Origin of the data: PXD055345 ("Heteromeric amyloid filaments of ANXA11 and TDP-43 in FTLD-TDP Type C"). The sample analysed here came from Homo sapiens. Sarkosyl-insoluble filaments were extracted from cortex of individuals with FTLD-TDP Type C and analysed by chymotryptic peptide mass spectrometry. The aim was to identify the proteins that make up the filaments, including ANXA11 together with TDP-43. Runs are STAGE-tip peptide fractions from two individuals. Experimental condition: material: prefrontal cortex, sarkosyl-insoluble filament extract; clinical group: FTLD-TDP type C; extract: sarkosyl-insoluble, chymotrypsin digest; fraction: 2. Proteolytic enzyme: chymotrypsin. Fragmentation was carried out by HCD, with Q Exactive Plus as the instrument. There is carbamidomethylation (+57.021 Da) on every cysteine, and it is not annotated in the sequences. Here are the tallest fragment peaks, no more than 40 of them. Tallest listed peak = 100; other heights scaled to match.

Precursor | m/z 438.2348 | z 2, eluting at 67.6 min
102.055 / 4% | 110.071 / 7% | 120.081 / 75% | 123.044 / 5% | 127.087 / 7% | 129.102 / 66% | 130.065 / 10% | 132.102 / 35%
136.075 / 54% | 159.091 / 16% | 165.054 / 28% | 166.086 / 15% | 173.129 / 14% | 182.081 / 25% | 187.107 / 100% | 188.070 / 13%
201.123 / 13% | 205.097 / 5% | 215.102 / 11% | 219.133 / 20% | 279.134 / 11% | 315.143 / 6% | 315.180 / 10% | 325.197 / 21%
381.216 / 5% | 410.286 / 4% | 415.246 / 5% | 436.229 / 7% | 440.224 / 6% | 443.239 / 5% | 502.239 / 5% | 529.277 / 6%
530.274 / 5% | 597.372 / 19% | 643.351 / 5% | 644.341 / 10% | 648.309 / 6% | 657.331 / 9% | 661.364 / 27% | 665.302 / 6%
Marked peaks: y1 +L = 132.102; y2 +S = 219.133; y5 +KWQ = 661.364; b2 +DV = 215.102; b4 +KW = 529.277; b5 +Q = 657.331; y2-H2O = 201.123; y5-H2O = 643.351; y5-NH3 = 644.341; a2 = 187.107; internal KWQ = 443.239; internal KWQS = 530.274; W immonium = 159.091
Best candidate: DVKWQSL
Match probability: 0.98
Modifications: none
Precursor mass error: +0.2 ppm
Neutral mass: 874.455 Da